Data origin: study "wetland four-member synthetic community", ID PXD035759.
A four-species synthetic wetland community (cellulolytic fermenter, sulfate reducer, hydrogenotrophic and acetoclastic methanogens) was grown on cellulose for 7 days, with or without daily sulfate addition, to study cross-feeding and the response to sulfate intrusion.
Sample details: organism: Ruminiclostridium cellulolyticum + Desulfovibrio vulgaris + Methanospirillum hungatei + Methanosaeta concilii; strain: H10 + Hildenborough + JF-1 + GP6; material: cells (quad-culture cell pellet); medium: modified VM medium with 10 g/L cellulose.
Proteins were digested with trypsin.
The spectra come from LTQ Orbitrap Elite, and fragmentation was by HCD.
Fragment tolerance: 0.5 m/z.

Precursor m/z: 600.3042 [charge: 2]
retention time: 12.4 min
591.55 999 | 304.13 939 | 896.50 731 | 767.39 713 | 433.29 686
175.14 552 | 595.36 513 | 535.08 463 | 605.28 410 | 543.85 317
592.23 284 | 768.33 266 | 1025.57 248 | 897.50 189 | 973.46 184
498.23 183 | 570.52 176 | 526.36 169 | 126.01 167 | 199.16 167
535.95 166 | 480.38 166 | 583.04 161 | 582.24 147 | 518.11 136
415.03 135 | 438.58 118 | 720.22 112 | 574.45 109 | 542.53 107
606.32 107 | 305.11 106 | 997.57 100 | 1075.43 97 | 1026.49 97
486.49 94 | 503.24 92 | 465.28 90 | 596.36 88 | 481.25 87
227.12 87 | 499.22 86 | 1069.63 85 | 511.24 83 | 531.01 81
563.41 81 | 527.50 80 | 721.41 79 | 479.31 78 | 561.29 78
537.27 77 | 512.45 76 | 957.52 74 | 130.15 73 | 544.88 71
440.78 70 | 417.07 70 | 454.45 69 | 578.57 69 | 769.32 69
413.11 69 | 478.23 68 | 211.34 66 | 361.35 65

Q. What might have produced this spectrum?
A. IPLRDGDEER
Assignment confidence: 0.99

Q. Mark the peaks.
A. 175.14 is y1; 304.13 is y2; 433.29 is y3; 605.28 is y5; 720.22 is y6; 543.85 is y9^2; 211.34 is b2; 480.38 is b4; 595.36 is b5; 767.39 is b7; 896.50 is b8; 1025.57 is b9; 997.57 is a9; 591.55 is precursor-H2O^2; 596.36 is b5 M+1; 606.32 is y5 M+1; 768.33 is b7 M+1; 897.50 is b8 M+1; 1026.49 is b9 M+1

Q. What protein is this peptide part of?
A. Phage-associated protein (Ccel_3065, B8I925, Ruminiclostridium cellulolyticum), residues 81 to 90.

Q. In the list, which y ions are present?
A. y1, y2, y3, y5, y6 and y9.